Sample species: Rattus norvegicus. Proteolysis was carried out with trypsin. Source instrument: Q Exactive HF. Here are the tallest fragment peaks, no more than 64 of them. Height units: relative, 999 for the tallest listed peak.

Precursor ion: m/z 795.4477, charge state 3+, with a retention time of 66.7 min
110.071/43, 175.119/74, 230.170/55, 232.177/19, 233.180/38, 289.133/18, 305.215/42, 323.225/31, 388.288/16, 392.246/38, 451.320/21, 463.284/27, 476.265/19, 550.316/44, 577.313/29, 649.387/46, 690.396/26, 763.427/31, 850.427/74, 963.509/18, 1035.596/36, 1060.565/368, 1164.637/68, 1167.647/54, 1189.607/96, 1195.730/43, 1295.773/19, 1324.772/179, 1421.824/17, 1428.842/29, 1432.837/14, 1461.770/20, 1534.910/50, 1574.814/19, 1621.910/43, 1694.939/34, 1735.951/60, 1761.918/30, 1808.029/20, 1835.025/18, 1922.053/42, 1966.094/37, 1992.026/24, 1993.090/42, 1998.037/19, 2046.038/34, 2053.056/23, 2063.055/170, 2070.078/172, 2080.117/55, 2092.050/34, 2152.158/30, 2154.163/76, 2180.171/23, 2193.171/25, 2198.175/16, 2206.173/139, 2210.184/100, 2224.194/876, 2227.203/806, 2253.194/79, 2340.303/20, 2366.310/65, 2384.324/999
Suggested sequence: [+304.2071]-SASVNK[+304.2071]EPIC[+57.0215]LTGIMR
ID confidence: almost certain, 99%
Molecular formula: C90[13C]14H180N24[15N]4O30S2 | Precursor neutral mass: 2383.321 Da
Fragment assignments:
110.071/43 "?", 175.119/74 "y1", 230.170/55 "?", 232.177/19 "?", 233.180/38 "?", 289.133/18 "y2-NH3", 305.215/42 "tag ion", 323.225/31 "?", 388.288/16 "?", 392.246/38 "b1", 451.320/21 "?", 463.284/27 "b2", 476.265/19 "y4", 550.316/44 "b3", 577.313/29 "y5", 649.387/46 "b4", 690.396/26 "y6", 763.427/31 "b5", 850.427/74 "y7", 963.509/18 "y8", 1035.596/36 "?", 1060.565/368 "y9", 1164.637/68 "?", 1167.647/54 "?", 1189.607/96 "y10", 1195.730/43 "b6", 1295.773/19 "?", 1324.772/179 "b7", 1421.824/17 "b8", 1428.842/29 "?", 1432.837/14 "?", 1461.770/20 "?", 1534.910/50 "b9", 1574.814/19 "?", 1621.910/43 "y11", 1694.939/34 "b10", 1735.951/60 "y12", 1761.918/30 "?", 1808.029/20 "b11", 1835.025/18 "y13", 1922.053/42 "y14", 1966.094/37 "b13", 1992.026/24 "?", 1993.090/42 "y15", 1998.037/19 "?", 2046.038/34 "?", 2053.056/23 "?", 2063.055/170 "?", 2070.078/172 "?", 2080.117/55 "?", 2092.050/34 "?", 2152.158/30 "?", 2154.163/76 "?", 2180.171/23 "?", 2193.171/25 "?", 2198.175/16 "?", 2206.173/139 "?", 2210.184/100 "?", 2224.194/876 "?", 2227.203/806 "?", 2253.194/79 "?", 2340.303/20 "?", 2366.310/65 "?", 2384.324/999 "precursor"